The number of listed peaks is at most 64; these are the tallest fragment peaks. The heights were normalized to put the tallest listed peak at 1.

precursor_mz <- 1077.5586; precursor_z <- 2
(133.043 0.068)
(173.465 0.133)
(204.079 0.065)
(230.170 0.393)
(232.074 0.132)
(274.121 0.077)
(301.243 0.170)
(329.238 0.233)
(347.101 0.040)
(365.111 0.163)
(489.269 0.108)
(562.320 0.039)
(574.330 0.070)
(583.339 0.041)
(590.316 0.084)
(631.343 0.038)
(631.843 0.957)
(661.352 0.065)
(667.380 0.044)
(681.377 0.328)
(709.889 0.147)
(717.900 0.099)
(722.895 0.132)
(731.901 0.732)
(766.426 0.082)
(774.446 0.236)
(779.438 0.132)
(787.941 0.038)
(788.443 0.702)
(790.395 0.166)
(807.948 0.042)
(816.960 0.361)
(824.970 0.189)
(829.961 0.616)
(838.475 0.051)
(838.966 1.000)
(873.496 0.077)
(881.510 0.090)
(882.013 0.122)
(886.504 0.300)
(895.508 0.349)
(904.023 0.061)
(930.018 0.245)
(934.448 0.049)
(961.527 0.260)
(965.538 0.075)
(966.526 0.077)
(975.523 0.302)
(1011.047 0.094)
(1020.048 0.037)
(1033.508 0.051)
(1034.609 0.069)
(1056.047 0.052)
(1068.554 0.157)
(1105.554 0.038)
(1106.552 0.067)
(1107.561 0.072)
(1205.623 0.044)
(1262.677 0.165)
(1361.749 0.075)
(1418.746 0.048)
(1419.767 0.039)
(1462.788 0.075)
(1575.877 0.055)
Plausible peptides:
1. (+229.16)-VC(+57.02)TAEK(+229.16)DVTLTLC(+57.02)AD (near certain, 99%)
Precursor mass error: -4.1 ppm; Backbone bonds with an ion: 13 of 14; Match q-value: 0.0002; Taxon: Chaetomium thermophilum; Measured neutral mass: 2153.103 Da
Matched peaks: C(cam) immonium = 133.04, internal C(+57.02)A-CO = 204.08, intact tag = 230.17, internal C(+57.02)A = 232.07, internal LC(+57.02) = 274.12, a1 = 301.24, b1 = 329.24, y3-H2O = 347.10, y3 = 365.11, b2 = 489.27, a3 = 562.32, b3 = 590.32, b7²⁺ = 631.84, b4 = 661.35, b8²⁺ = 681.38, b9-H2O²⁺ = 722.90, b9²⁺ = 731.90, b10-H2O²⁺ = 779.44, b10²⁺ = 788.44, b5 = 790.40, b11-H2O²⁺ = 829.96, b11²⁺ = 838.97, b12-H2O²⁺ = 886.50, b12²⁺ = 895.51, b13-H2O²⁺ = 966.53, b13²⁺ = 975.52, b14²⁺ = 1011.05, precursor-H2O²⁺ = 1068.55, b7 = 1262.68, b8 = 1361.75, b9 = 1462.79, b10 = 1575.88

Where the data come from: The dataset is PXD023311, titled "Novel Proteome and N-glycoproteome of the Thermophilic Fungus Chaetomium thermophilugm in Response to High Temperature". The sample comes from Thermochaetoides thermophila. Recorded for this sample: strain: CGMCC 3.17990; material: mycelium; medium: CCM medium; time: 3 days growth; temperature: 30, 50 and 55 °C mixed in one TMT set; fraction: 14. Proteins were digested with trypsin. Tandem mass spectra were obtained on Q Exactive Plus by means of HCD fragmentation.